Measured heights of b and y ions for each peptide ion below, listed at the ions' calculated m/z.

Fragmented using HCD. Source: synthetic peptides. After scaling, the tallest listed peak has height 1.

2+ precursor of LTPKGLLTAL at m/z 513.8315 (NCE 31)
132.102/0.60 y1
203.139/0.50 y2
215.139/0.60 b2
304.187/0.06 y3
406.766/0.18 y8++
440.287/0.06 b4
497.308/0.05 b5
610.392/0.74 b6
715.471/0.04 y7
723.476/0.11 b7
812.524/1.00 y8
824.524/0.13 b8
895.561/0.11 b9
913.572/0.05 y9

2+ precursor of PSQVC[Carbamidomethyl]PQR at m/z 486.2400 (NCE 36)
175.119/0.22 y1
185.092/0.08 b2
313.151/0.16 b3
400.230/0.38 y3
560.261/0.59 y4
659.329/0.47 y5
787.388/0.42 y6
874.420/1.00 y7

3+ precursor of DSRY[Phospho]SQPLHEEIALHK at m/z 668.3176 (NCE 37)
147.113/0.31 y1
203.066/0.03 b2
284.172/0.37 y2
345.118/0.02 b5++
359.167/0.03 b3
397.256/0.08 y3
409.147/0.09 b6++
457.674/0.08 b7++
468.293/0.08 y4
488.764/0.19 y8++
514.216/0.02 b8++
581.377/0.06 y5
582.745/0.31 b9++
593.833/0.04 y10++
602.197/0.03 b4
647.267/0.38 b10++
689.229/0.09 b5
710.420/0.08 y6
711.788/1.00 b11++
768.330/0.49 b12++
803.849/0.55 b13++
817.288/0.80 b6
839.462/0.22 y7
860.391/0.06 b14++
976.521/0.17 y8
1027.424/0.50 b8
1089.605/0.02 y9
1164.483/0.05 b9

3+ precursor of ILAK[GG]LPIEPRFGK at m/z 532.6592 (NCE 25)
227.175/0.22 b2
298.213/0.03 b3
302.682/0.06 y5++
367.203/0.01 y6++
375.747/0.01 b6++
472.272/0.13 y8++
528.814/0.11 y9++
540.350/0.06 b4
604.357/0.13 y5
649.883/0.12 y10++
653.434/0.05 b5
685.401/1.00 y11++
733.399/0.07 y6
741.943/0.29 y12++
846.483/0.02 y7
943.536/0.16 y8
1056.620/0.04 y9

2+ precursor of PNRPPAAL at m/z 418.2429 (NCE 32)
132.102/0.64 y1
203.139/0.28 y2
212.103/0.08 b2
233.132/0.23 b4++
274.176/0.01 y3
281.658/0.17 b5++
317.177/0.60 b6++
352.696/0.22 b7++
368.204/0.37 b3
371.229/0.05 y4
465.257/0.07 b4
468.282/0.25 y5
562.310/0.02 b5
624.383/0.23 y6
633.347/0.80 b6
704.384/0.62 b7
738.426/1.00 y7